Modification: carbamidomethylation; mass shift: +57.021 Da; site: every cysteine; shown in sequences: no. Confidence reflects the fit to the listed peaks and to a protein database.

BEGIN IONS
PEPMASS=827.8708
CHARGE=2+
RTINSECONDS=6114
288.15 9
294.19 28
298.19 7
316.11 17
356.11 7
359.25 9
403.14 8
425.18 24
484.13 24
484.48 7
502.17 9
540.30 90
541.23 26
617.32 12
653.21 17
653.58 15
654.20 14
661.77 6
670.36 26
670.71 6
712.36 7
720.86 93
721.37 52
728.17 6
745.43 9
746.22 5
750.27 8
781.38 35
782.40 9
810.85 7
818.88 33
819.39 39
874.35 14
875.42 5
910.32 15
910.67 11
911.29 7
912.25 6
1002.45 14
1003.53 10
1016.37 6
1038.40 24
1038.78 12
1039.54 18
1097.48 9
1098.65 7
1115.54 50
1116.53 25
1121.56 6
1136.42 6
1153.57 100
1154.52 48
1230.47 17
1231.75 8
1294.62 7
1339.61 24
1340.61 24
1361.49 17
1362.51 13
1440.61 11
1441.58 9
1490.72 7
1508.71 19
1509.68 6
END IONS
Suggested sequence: DVTWDQEQIDMFK
Reliability: 0.99
PTMs: none; Formula: C73H107N17O25S; Calculated mass: 1653.7345 Da; Precursor mass error: -4.5 ppm; Bond coverage: 11 of 12; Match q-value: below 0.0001; Protein: Protein kinase domain-containing protein (AB1Y20_012103, A0AB34IQ98); Position in protein: 434-446; Measured neutral mass: 1653.727 Da
Peak annotations:
mz,ion
1153.57,y9
720.86,y11^2
540.30,y4
1115.54,b9
1154.52,y9 iso1
781.38,y6
818.88,parent-H2O^2
294.19,y2
541.23,y4 iso1
670.36,y10^2
1116.53,b9 iso1
484.13,b4-H2O
425.18,y3
1038.40,y8
1339.61,y10
1340.61,y10 iso1
1508.71,b12
1230.47,b10
316.11,b3
653.21,y5
1361.49,b11
910.32,y7
874.35,b7
1002.45,b8
1362.51,b11 iso1
617.32,b5
1440.61,y11
1003.53,b8 iso1
782.40,y6 iso1
1441.58,y11 iso1
502.17,b4
745.43,b6
288.15,a3
1097.48,b9-H2O
298.19,b3-H2O
1098.65,b9-H2O iso1
1490.72,b12-H2O
1509.68,b12 iso1
1136.42,y9-NH3
728.17,b6-NH3
875.42,b7 iso1

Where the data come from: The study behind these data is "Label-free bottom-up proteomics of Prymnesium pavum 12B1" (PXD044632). Sample organism: Prymnesium parvum. Sample details: strain: 12B1; material: lyophilized cell pellet; extract: tryptic peptides (urea/SDS lysate). The protein sample was treated with trypsin for digestion. MS instrument: Orbitrap Fusion | fragmentation: CID. Fragment masses are of low resolution, good to about 0.5 m/z.